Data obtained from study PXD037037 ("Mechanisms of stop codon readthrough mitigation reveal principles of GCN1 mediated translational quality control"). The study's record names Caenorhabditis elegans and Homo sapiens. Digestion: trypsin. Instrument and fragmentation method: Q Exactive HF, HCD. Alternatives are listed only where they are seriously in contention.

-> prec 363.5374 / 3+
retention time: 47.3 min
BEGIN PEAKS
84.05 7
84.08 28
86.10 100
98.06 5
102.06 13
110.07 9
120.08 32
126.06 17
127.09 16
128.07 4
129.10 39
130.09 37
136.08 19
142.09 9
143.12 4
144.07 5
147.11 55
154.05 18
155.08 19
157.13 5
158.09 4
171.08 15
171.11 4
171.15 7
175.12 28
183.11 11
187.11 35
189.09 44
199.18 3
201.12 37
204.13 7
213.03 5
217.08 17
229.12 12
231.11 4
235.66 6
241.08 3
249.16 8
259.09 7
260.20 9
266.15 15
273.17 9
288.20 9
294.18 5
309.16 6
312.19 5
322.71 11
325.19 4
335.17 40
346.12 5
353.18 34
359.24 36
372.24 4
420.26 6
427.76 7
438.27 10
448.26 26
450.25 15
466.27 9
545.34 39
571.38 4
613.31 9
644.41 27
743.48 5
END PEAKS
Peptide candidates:
1) SEEVVK[Carboxymethyl]AIR, more likely than not
Assignments:
immonium L/I	86.10
a2	189.09
y4	545.34
y3	359.24
y1	175.12
y5	644.41
b2	217.08
immonium E	102.06
y5++	322.71
y2	288.20
y4++	273.17
y7-H2O++	427.76
immonium E-H2O	84.05
b3	346.12
y6	743.48
y1-NH3	158.09
y6++	372.24